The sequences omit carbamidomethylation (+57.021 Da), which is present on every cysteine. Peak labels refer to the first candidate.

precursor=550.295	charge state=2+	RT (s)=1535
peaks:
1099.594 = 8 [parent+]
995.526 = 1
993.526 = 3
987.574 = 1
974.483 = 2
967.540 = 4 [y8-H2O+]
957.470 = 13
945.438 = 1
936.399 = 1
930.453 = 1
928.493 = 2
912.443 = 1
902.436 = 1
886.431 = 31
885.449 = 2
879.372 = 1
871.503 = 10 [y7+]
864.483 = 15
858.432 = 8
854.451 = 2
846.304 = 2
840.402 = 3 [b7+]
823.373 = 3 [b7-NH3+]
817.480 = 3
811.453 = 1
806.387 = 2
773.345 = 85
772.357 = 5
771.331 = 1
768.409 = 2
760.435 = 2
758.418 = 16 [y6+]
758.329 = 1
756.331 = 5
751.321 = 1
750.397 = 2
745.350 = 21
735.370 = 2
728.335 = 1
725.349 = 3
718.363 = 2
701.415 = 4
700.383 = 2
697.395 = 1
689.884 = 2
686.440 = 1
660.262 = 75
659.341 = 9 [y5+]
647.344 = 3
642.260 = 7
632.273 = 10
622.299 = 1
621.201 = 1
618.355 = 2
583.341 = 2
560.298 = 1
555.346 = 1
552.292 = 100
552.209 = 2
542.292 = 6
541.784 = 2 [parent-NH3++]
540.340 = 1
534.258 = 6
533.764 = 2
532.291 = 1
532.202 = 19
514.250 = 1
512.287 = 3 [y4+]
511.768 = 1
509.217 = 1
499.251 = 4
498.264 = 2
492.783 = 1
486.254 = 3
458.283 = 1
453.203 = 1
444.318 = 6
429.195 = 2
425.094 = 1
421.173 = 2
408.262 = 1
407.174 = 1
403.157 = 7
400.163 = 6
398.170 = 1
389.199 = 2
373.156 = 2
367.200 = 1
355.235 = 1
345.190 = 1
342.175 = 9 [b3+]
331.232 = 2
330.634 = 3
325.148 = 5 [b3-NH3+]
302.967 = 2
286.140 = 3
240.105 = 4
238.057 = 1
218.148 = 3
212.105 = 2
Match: NNLVFHDIK (fairly high)
Mods: none
Formula: C50H78N14O14
Backbone bonds with an ion: 5 of 8
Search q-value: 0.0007
Residues the ladder does not order: H6-D7, I8-K9

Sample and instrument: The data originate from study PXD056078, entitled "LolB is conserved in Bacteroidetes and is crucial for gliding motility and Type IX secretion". Sample species: Flavobacterium johnsoniae. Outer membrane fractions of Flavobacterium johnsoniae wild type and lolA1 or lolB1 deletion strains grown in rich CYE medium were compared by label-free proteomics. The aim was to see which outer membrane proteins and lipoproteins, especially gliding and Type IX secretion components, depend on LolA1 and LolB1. Peptides were produced with trypsin as the protease. Mass spectrometer: timsTOF Pro.